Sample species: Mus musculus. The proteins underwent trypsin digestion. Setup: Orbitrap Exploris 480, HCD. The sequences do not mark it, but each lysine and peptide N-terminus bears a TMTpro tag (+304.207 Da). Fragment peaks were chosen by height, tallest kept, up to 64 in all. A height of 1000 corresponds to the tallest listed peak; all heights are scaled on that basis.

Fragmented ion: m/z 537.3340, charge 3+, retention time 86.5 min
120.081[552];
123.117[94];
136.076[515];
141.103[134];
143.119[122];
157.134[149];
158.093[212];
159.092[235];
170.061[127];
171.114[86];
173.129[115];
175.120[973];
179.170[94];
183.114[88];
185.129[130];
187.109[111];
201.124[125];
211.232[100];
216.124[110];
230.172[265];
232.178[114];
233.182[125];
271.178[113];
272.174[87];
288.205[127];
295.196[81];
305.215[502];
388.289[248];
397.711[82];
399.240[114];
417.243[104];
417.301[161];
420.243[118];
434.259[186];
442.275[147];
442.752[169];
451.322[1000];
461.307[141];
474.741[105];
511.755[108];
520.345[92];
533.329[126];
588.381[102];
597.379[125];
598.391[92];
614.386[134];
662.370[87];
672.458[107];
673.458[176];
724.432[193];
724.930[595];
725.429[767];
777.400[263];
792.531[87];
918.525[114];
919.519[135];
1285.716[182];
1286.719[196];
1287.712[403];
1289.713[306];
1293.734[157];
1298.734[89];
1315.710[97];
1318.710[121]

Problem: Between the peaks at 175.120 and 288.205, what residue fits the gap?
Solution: The difference is 113.085, which corresponds to leucine or isoleucine (L/I), residue mass 113.084.

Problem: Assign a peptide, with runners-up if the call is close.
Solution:
- EVEDLKLR	99%

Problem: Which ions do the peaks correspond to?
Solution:
  175.120 y1
  305.215 intact tag
  777.400 b4
  158.093 y1-NH3
  434.259 b1
  417.301 y4++
  288.205 y2
  533.329 b2
  271.178 y2-NH3
  662.370 b3

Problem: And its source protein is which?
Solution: Tax1-binding protein 1 homolog (Tax1bp1, Q3UKC1), residues 434 to 441.